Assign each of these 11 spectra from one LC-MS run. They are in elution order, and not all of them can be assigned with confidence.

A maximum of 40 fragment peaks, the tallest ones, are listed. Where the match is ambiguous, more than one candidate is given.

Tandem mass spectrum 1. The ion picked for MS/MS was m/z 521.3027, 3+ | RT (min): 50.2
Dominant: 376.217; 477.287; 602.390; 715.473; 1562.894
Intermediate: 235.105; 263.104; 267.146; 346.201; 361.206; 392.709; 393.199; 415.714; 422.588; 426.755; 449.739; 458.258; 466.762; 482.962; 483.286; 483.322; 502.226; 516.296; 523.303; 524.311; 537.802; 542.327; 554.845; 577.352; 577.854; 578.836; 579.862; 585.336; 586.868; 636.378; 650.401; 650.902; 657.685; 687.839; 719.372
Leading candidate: DFKEAKQLLLTQK [fairly confident, 90%]
Calculated mass: 1560.8875 Da
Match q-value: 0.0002
Observed mass: 1560.886 Da
Identified fragments: {"602.390": "y5", "715.473": "y6", "376.217": "y3", "650.902": "y11++ 13C", "585.336": "b10-NH3++", "235.105": "a2", "482.962": "y12+++", "650.401": "y11++", "502.226": "b4-H2O", "415.714": "b7-NH3++", "263.104": "b2", "719.372": "b6", "577.854": "y10-NH3++", "577.352": "y10-H2O++"}

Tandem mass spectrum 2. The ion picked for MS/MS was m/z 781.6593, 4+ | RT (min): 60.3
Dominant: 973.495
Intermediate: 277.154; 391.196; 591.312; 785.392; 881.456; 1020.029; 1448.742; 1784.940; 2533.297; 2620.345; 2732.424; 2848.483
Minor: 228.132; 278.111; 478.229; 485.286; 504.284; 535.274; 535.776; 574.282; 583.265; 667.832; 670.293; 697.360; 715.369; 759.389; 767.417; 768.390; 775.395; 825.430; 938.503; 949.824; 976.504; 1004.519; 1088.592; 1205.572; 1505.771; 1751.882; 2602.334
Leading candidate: LYNISPGYQHPKDPNSLLIPTDVEKER [fairly confident, 90%]
Calculated mass: 3122.6037 Da
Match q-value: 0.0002
Observed mass: 3122.608 Da
Identified fragments: {"973.495": "y8", "391.196": "b3", "2620.345": "y23", "2533.297": "y22", "591.312": "b5", "277.154": "b2", "535.776": "y9-NH3++ 13C", "775.395": "y6", "504.284": "b4", "949.824": "y25+++", "535.274": "y9-NH3++", "2602.334": "y23-H2O", "1505.771": "y26++", "228.132": "internal NI", "478.229": "internal YNIS", "583.265": "internal PGYQH", "574.282": "b5-NH3"}

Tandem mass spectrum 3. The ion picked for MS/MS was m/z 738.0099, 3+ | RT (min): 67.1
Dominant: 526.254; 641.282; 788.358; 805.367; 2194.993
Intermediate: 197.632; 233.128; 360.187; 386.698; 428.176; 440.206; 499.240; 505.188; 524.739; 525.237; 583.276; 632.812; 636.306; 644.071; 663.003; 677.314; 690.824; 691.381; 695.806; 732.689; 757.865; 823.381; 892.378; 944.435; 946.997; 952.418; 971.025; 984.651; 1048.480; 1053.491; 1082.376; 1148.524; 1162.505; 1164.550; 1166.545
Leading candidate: YTIQESTINNPYFDYTSR [fairly confident, 90%]
Calculated mass: 2211.0120 Da
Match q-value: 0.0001
Observed mass: 2211.008 Da
Identified fragments: {"526.254": "y4", "641.282": "y5", "788.358": "y6", "805.367": "b7-H2O", "525.237": "y8++ 13C", "1048.480": "y8", "1164.550": "b10", "524.739": "y8++", "1162.505": "y9", "823.381": "b7", "360.187": "b3-H2O"}

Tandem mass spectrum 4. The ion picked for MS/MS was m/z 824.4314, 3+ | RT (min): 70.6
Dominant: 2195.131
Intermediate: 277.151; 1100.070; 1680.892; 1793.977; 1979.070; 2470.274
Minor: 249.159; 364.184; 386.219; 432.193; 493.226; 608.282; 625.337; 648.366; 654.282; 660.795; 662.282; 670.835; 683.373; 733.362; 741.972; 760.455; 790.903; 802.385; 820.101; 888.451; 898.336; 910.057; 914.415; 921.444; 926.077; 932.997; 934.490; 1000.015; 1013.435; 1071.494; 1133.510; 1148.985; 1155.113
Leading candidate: YISENALSTQRYGDLIATINTK [fairly confident, 90%]
Calculated mass: 2470.2704 Da
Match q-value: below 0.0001
Observed mass: 2470.272 Da
Identified fragments: {"2195.131": "y20", "1793.977": "y16", "277.151": "b2", "1979.070": "y18", "1680.892": "y15", "932.997": "y17++", "760.455": "y7", "249.159": "a2", "364.184": "b3", "493.226": "b4", "733.362": "b13-H2O++"}

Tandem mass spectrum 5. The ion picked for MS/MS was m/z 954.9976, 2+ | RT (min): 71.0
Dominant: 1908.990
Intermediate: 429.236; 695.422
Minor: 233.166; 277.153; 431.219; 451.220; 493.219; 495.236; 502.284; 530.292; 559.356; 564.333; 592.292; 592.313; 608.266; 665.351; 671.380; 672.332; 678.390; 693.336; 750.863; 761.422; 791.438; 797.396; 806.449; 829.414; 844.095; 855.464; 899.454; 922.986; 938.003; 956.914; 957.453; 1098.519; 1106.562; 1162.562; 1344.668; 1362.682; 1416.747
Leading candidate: IYTDVTLFTC(+57.02)HQGILK [fairly confident, 90%]
Calculated mass: 1907.9815 Da
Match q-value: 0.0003
Observed mass: 1907.981 Da
Identified fragments: {"695.422": "y6", "592.292": "b5", "693.336": "b6", "493.219": "b4", "678.390": "y6-NH3", "1416.747": "y12", "277.153": "b2", "855.464": "y7"}

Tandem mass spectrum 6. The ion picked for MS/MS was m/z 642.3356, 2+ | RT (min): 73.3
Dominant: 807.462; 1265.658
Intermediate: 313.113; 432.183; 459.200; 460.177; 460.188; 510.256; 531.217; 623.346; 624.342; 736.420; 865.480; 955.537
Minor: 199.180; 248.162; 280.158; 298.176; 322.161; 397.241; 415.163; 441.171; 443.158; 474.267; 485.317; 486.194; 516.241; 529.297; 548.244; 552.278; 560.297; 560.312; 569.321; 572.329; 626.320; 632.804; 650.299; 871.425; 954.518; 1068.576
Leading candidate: QSNFAILDFTK [confident, 99%]
Calculated mass: 1282.6558 Da
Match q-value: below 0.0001
Observed mass: 1282.657 Da
Identified fragments: {"807.462": "y7", "460.188": "b4-NH3", "736.420": "y6", "531.217": "b5-NH3", "623.346": "y5", "510.256": "y4", "313.113": "b3-NH3", "459.200": "b4-H2O", "1068.576": "y9", "954.518": "y8", "248.162": "y2", "548.244": "b5", "871.425": "b8-H2O"}

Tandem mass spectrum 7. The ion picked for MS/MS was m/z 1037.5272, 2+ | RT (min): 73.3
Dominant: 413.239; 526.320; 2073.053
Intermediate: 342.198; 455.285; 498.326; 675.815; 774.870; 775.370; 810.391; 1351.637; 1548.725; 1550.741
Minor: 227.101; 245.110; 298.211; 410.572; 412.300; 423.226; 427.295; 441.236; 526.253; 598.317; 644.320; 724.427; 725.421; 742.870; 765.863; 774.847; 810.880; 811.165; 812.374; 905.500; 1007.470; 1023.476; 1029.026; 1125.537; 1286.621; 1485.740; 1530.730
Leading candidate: IDILAPTPETPSMTM(+15.99)ALEK [tentative, 50%] or IDILAPTPETPSM(+15.99)TMALEK [tentative, 40%]
Observed mass: 2073.040 Da
Identified fragments for the leading candidate: {"413.239": "internal DILA", "526.320": "b5", "498.326": "a5", "774.870": "y14++", "342.198": "b3", "675.815": "y12++", "455.285": "b4", "1548.725": "y14", "810.391": "y15++", "742.870": "y14-CH4SO++", "1029.026": "precursor-NH3++", "765.863": "y14-H2O++", "298.211": "internal ILA", "1023.476": "y9", "526.253": "internal PTPET", "724.427": "b7", "1530.730": "y14-H2O", "1286.621": "y12-CH4SO"}

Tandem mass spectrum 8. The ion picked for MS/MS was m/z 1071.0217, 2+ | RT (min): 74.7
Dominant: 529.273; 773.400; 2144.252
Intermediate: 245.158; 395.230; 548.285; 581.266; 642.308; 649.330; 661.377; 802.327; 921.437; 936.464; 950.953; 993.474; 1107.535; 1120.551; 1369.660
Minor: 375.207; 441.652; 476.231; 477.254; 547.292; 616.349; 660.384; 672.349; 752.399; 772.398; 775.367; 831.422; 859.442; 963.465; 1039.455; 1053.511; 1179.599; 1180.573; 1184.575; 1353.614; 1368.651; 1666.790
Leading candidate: NIFTAIESSANGYPSEEAIK [fairly confident, 90%]
Calculated mass: 2140.0324 Da
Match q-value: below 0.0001
Observed mass: 2140.029 Da
Identified fragments: {"773.400": "y7", "529.273": "b5-H2O", "936.464": "y8", "993.474": "y9", "1107.535": "y10", "581.266": "y11-NH3++", "772.398": "b7-NH3", "963.465": "b9", "660.384": "b6", "547.292": "b5", "1368.651": "b13", "375.207": "b3"}

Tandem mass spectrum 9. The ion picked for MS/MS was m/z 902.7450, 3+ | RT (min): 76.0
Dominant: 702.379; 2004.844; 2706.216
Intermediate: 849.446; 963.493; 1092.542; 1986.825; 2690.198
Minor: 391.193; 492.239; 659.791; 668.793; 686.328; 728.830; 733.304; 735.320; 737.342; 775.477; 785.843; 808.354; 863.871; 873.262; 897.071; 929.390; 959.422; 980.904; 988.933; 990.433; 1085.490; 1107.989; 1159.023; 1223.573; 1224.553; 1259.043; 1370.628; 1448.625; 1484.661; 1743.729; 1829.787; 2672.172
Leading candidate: SDERGNEGLYNTFMENFPITDTR [fairly confident, 90%]
Calculated mass: 2705.2028 Da
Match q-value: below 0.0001
Observed mass: 2705.213 Da
Identified fragments: {"2706.216": "precursor", "702.379": "y6", "2004.844": "b17", "963.493": "y8", "849.446": "y7", "1986.825": "b17-H2O", "1092.542": "y9", "492.239": "y4", "1223.573": "y10", "668.793": "b12++", "1743.729": "b15", "897.071": "precursor-NH3+++", "659.791": "b12-H2O++", "929.390": "b16++", "1107.989": "b19++", "391.193": "y3", "1370.628": "y11"}

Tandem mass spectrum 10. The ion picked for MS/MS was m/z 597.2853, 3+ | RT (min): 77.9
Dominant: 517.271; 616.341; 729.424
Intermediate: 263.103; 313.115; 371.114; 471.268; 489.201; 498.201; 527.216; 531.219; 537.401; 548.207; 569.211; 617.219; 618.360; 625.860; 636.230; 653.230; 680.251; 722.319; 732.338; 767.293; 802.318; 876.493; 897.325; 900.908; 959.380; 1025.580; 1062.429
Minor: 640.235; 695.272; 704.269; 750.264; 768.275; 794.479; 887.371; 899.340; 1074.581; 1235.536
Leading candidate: NSEGTYDFFLVDLNR [fairly confident, 90%]
Calculated mass: 1788.8319 Da
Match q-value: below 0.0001
Observed mass: 1788.834 Da
Identified fragments: {"729.424": "y6", "616.341": "y5", "517.271": "y4", "897.325": "b8-NH3", "876.493": "y7", "313.115": "b3-H2O", "263.103": "internal DF", "371.114": "b4-NH3", "527.216": "internal TYDF", "489.201": "b5", "767.293": "b7", "750.264": "b7-NH3"}

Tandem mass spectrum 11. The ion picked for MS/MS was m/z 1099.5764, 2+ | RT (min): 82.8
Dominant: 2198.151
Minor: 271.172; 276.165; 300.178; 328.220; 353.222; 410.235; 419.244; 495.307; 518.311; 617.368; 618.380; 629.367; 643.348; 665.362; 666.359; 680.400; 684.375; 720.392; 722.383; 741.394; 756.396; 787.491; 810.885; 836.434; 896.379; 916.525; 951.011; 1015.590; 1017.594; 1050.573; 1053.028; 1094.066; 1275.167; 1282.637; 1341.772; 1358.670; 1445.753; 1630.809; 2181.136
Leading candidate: LGQVGLDGNDDVVEGIVVMLR [fairly confident, 90%]
Calculated mass: 2197.1413 Da
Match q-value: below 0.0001
Observed mass: 2197.138 Da
Identified fragments: {"2198.151": "precursor", "518.311": "y4", "1015.590": "y9", "722.383": "b8-H2O", "419.244": "y3", "1630.809": "y15", "271.172": "a3", "787.491": "y7", "916.525": "y8", "665.362": "b7-H2O", "836.434": "b9-H2O", "1282.637": "b13"}

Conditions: The sample was obtained from Flavobacterium johnsoniae. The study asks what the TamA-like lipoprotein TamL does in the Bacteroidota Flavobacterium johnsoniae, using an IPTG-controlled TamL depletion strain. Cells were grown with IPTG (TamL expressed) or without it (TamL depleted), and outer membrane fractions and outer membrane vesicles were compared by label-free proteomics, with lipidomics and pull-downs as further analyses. Conditions of this sample: medium: CYE medium. Digested with trypsin. Measurements were performed with timsTOF Pro as the instrument.